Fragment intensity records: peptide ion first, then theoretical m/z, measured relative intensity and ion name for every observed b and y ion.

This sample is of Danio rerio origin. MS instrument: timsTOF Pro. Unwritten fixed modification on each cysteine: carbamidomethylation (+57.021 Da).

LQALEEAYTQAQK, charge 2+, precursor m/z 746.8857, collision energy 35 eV
MZ=242.150 | height=0.453 | annotation=b2; MZ=313.187 | height=0.744 | annotation=b3; MZ=346.208 | height=0.419 | annotation=y3; MZ=426.271 | height=0.453 | annotation=b4; MZ=474.267 | height=1.000 | annotation=y4; MZ=555.314 | height=0.558 | annotation=b5; MZ=575.315 | height=0.384 | annotation=y5; MZ=684.356 | height=0.465 | annotation=b6; MZ=738.378 | height=0.582 | annotation=y6; MZ=755.393 | height=0.488 | annotation=b7
MZ=809.415 | height=0.918 | annotation=y7; MZ=918.457 | height=0.349 | annotation=b8; MZ=938.458 | height=0.535 | annotation=y8; MZ=1019.504 | height=0.221 | annotation=b9; MZ=1067.500 | height=0.523 | annotation=y9; MZ=1147.563 | height=0.116 | annotation=b10; MZ=1180.584 | height=0.500 | annotation=y10; MZ=1251.622 | height=0.221 | annotation=y11

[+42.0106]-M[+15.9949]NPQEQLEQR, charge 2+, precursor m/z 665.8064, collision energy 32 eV
MZ=190.053 | height=0.817 | annotation=b1; MZ=303.178 | height=1.000 | annotation=y2; MZ=304.096 | height=0.232 | annotation=b2; MZ=401.149 | height=0.427 | annotation=b3; MZ=432.220 | height=0.854 | annotation=y3; MZ=529.208 | height=0.573 | annotation=b4; MZ=545.304 | height=0.476 | annotation=y4; MZ=658.250 | height=0.549 | annotation=b5; MZ=673.363 | height=0.512 | annotation=y5; MZ=802.405 | height=0.683 | annotation=y6
MZ=899.393 | height=0.232 | annotation=b7; MZ=930.464 | height=0.659 | annotation=y7; MZ=1027.517 | height=0.281 | annotation=y8; MZ=1028.435 | height=0.134 | annotation=b8; MZ=1141.560 | height=0.256 | annotation=y9

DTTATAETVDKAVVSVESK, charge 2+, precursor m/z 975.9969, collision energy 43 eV
MZ=217.082 | height=0.362 | annotation=b2; MZ=234.145 | height=0.957 | annotation=y2; MZ=363.187 | height=0.130 | annotation=y3; MZ=389.167 | height=0.638 | annotation=b4; MZ=462.256 | height=0.667 | annotation=y4; MZ=490.214 | height=0.667 | annotation=b5; MZ=549.288 | height=0.609 | annotation=y5; MZ=561.251 | height=0.507 | annotation=b6; MZ=648.356 | height=0.681 | annotation=y6; MZ=690.294 | height=0.348 | annotation=b7
MZ=747.425 | height=0.536 | annotation=y7; MZ=791.342 | height=0.406 | annotation=b8; MZ=818.462 | height=0.753 | annotation=y8; MZ=890.410 | height=0.348 | annotation=b9; MZ=946.557 | height=1.000 | annotation=y9; MZ=1005.437 | height=0.333 | annotation=b10; MZ=1061.584 | height=0.203 | annotation=y10; MZ=1261.700 | height=0.130 | annotation=y12; MZ=1303.638 | height=0.348 | annotation=b13; MZ=1390.742 | height=0.275 | annotation=y13
MZ=1461.780 | height=0.406 | annotation=y14

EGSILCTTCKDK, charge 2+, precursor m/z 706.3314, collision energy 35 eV
MZ=262.140 | height=0.489 | annotation=y2; MZ=274.103 | height=0.467 | annotation=b3; MZ=387.187 | height=1.000 | annotation=b4; MZ=390.235 | height=0.533 | annotation=y3; MZ=500.271 | height=0.144 | annotation=b5; MZ=550.265 | height=0.411 | annotation=y4; MZ=651.313 | height=0.456 | annotation=y5; MZ=660.302 | height=0.133 | annotation=b6; MZ=752.361 | height=0.233 | annotation=y6; MZ=761.350 | height=0.100 | annotation=b7
MZ=912.391 | height=0.500 | annotation=y7; MZ=1025.475 | height=0.400 | annotation=y8; MZ=1138.559 | height=0.533 | annotation=y9; MZ=1265.550 | height=0.144 | annotation=b11

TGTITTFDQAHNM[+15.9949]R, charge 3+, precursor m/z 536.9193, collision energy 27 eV
MZ=161.581 | height=0.071 | annotation=y2^2; MZ=260.124 | height=0.341 | annotation=b3; MZ=287.132 | height=0.317 | annotation=y4^2; MZ=322.154 | height=0.817 | annotation=y2; MZ=322.650 | height=0.405 | annotation=y5^2; MZ=373.208 | height=0.341 | annotation=b4; MZ=386.680 | height=0.532 | annotation=y6^2; MZ=436.197 | height=0.738 | annotation=y3; MZ=444.193 | height=0.286 | annotation=y7^2; MZ=474.256 | height=0.310 | annotation=b5
MZ=517.727 | height=0.508 | annotation=y8^2; MZ=568.251 | height=1.000 | annotation=y9^2; MZ=573.256 | height=0.793 | annotation=y4; MZ=575.304 | height=0.198 | annotation=b6; MZ=587.280 | height=0.738 | annotation=b11^2; MZ=618.775 | height=0.786 | annotation=y10^2; MZ=644.293 | height=0.270 | annotation=y5; MZ=644.302 | height=0.262 | annotation=b12^2; MZ=675.317 | height=0.206 | annotation=y11^2; MZ=722.372 | height=0.460 | annotation=b7
MZ=725.841 | height=0.270 | annotation=y12^2; MZ=754.352 | height=0.286 | annotation=y13^2; MZ=772.352 | height=0.635 | annotation=y6; MZ=887.379 | height=0.317 | annotation=y7; MZ=1034.447 | height=0.365 | annotation=y8; MZ=1173.553 | height=0.389 | annotation=b11; MZ=1236.543 | height=0.143 | annotation=y10

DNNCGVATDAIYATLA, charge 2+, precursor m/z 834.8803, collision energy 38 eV
MZ=203.139 | height=0.727 | annotation=y2; MZ=230.077 | height=0.766 | annotation=b2; MZ=304.187 | height=0.364 | annotation=y3; MZ=344.120 | height=0.701 | annotation=b3; MZ=375.224 | height=0.364 | annotation=y4; MZ=504.151 | height=0.831 | annotation=b4; MZ=538.287 | height=1.000 | annotation=y5; MZ=561.172 | height=0.480 | annotation=b5; MZ=651.371 | height=0.480 | annotation=y6; MZ=660.241 | height=0.624 | annotation=b6
MZ=731.278 | height=0.571 | annotation=b7; MZ=832.325 | height=0.117 | annotation=b8; MZ=837.435 | height=0.506 | annotation=y8; MZ=1018.389 | height=0.390 | annotation=b10; MZ=1131.474 | height=0.169 | annotation=b11; MZ=1466.622 | height=0.143 | annotation=b14

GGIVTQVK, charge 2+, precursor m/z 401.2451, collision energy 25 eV
MZ=228.134 | height=0.527 | annotation=b3; MZ=246.181 | height=0.404 | annotation=y2; MZ=374.240 | height=0.541 | annotation=y3; MZ=428.250 | height=0.315 | annotation=b5; MZ=475.287 | height=0.952 | annotation=y4; MZ=556.309 | height=0.137 | annotation=b6; MZ=574.356 | height=1.000 | annotation=y5; MZ=655.377 | height=0.274 | annotation=b7; MZ=687.440 | height=0.281 | annotation=y6; MZ=744.461 | height=0.315 | annotation=y7

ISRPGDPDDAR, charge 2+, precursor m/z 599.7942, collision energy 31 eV
MZ=246.156 | height=0.626 | annotation=y2; MZ=357.224 | height=0.190 | annotation=b3; MZ=361.183 | height=0.275 | annotation=y3; MZ=476.210 | height=0.068 | annotation=y4; MZ=511.299 | height=0.034 | annotation=b5; MZ=573.263 | height=0.466 | annotation=y5; MZ=626.326 | height=1.000 | annotation=b6; MZ=688.290 | height=0.163 | annotation=y6; MZ=745.311 | height=0.037 | annotation=y7; MZ=838.405 | height=0.262 | annotation=b8
MZ=842.364 | height=0.126 | annotation=y8; MZ=953.432 | height=0.289 | annotation=b9; MZ=1024.469 | height=0.078 | annotation=b10

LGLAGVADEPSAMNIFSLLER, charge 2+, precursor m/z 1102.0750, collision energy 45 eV
MZ=284.197 | height=0.295 | annotation=b3; MZ=304.162 | height=0.568 | annotation=y2; MZ=355.234 | height=1.000 | annotation=b4; MZ=412.255 | height=0.477 | annotation=b5; MZ=417.246 | height=0.591 | annotation=y3; MZ=511.324 | height=0.455 | annotation=b6; MZ=530.330 | height=0.330 | annotation=y4; MZ=582.361 | height=0.409 | annotation=b7; MZ=617.362 | height=0.136 | annotation=y5; MZ=697.388 | height=0.648 | annotation=b8
MZ=764.430 | height=0.409 | annotation=y6; MZ=826.430 | height=0.477 | annotation=b9; MZ=877.514 | height=0.114 | annotation=y7; MZ=923.483 | height=0.466 | annotation=b10; MZ=991.557 | height=0.364 | annotation=y8; MZ=1122.598 | height=0.102 | annotation=y9; MZ=1212.593 | height=0.102 | annotation=b13; MZ=1280.667 | height=0.159 | annotation=y11; MZ=1377.719 | height=0.136 | annotation=y12

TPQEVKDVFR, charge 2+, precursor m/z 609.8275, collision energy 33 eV
MZ=199.108 | height=0.021 | annotation=b2; MZ=322.187 | height=0.151 | annotation=y2; MZ=327.166 | height=0.302 | annotation=b3; MZ=421.256 | height=0.626 | annotation=y3; MZ=456.209 | height=0.664 | annotation=b4; MZ=536.283 | height=0.565 | annotation=y4; MZ=555.277 | height=0.201 | annotation=b5; MZ=664.378 | height=1.000 | annotation=y5; MZ=683.372 | height=0.123 | annotation=b6; MZ=763.446 | height=0.721 | annotation=y6
MZ=798.399 | height=0.109 | annotation=b7; MZ=892.489 | height=0.147 | annotation=y7; MZ=897.468 | height=0.111 | annotation=b8; MZ=1020.547 | height=0.021 | annotation=y8; MZ=1044.536 | height=0.024 | annotation=b9; MZ=1117.600 | height=0.021 | annotation=y9

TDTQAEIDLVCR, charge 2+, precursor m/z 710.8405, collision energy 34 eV
MZ=217.082 | height=0.194 | annotation=b2; MZ=318.130 | height=0.317 | annotation=b3; MZ=335.150 | height=1.000 | annotation=y2; MZ=434.218 | height=0.540 | annotation=y3; MZ=446.188 | height=0.345 | annotation=b4; MZ=517.225 | height=0.540 | annotation=b5; MZ=547.302 | height=0.432 | annotation=y4; MZ=646.268 | height=0.331 | annotation=b6; MZ=662.329 | height=0.734 | annotation=y5; MZ=759.352 | height=0.252 | annotation=b7
MZ=775.413 | height=0.568 | annotation=y6; MZ=874.379 | height=0.158 | annotation=b8; MZ=904.456 | height=0.489 | annotation=y7; MZ=975.493 | height=0.302 | annotation=y8; MZ=1086.531 | height=0.072 | annotation=b10; MZ=1103.551 | height=0.072 | annotation=y9; MZ=1204.599 | height=0.237 | annotation=y10